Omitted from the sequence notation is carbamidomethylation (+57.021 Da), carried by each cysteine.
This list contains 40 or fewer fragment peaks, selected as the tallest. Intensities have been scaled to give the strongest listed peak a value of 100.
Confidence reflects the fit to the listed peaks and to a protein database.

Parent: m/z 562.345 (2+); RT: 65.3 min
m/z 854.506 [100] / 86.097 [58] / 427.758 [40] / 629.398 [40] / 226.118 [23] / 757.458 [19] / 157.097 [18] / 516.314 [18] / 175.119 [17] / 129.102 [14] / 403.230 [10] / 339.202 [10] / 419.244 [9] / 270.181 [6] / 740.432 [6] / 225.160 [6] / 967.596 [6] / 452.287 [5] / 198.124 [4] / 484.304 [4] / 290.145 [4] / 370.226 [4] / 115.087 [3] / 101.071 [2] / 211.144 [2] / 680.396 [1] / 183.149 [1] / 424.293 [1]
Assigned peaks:
86.097: imm L/I
101.071: imm Q
129.102: a2
157.097: b2
175.119: y1
183.149: int LP-CO
198.124: int PQ-CO
211.144: int LP
226.118: int PQ
270.181: b3
290.145: y2
339.202: int LPQ
370.226: y6-H2O^2
403.230: y3
419.244: y7-NH3^2
427.758: y7^2
452.287: int LPQL
484.304: y8^2
516.314: y4
629.398: y5
680.396: int PQLIID
740.432: y6-NH3
757.458: y6
854.506: y7
967.596: y8
Plausible peptides:
1. GVLPQLIIDR [0.99]
Modified residues: none; Molecular formula: C51H90N14O14; Monoisotopic mass: 1122.6761 Da; Cleavages seen: 8 of 9; Measured neutral mass: 1122.675 Da; Order taken from the database: G1-V2

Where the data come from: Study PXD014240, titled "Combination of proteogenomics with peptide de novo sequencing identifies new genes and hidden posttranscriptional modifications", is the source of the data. This one is from Sordaria macrospora. Sample conditions: strain: R19027 (wild type); genotype: wild type; genome: PRJNA391581; material: mycelium; time: 7 days; medium: BMM liquid medium; method: trypsin digestion, pH 8. Digestion enzyme: trypsin.